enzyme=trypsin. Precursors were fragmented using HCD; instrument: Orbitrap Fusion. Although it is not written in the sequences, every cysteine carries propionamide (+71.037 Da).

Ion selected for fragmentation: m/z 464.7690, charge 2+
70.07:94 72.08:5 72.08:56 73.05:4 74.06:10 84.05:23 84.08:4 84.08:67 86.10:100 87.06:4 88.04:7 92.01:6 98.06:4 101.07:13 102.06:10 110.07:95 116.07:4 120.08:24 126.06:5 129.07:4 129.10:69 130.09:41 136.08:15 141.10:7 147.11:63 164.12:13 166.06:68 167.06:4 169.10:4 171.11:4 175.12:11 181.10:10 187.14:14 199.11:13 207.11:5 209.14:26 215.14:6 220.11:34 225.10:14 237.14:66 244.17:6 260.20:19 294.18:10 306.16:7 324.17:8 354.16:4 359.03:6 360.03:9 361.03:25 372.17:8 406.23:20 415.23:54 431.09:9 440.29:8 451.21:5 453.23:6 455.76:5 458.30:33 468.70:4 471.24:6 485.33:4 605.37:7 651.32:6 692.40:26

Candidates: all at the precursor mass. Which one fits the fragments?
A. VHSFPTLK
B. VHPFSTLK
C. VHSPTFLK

It is A, VHSFPTLK.

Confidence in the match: 99%
What each peak is:
70.07  imm(P)
72.08  imm(V)
74.06  imm(T)
84.08  imm(K-17)
86.10  imm(L/I)
110.07  imm(H)
120.08  imm(F)
129.10  y1-18
130.09  y1-17
147.11  y1
171.11  int(PT-28)
181.10  int(PT-18)
187.14  int(TL-28)
199.11  int(PT)
209.14  a2
215.14  int(TL)
225.10  int(HS)
237.14  b2
260.20  y2
294.18  y5-18(2+)
306.16  b3-18
324.17  b3
354.16  int(HSF-18)
372.17  int(HSF)
406.23  y7-18(2+)
415.23  y7(2+)
440.29  y4-18
453.23  b4-18
455.76  prec-18(2+)
458.30  y4
471.24  b4
605.37  y5
651.32  b6-18
692.40  y6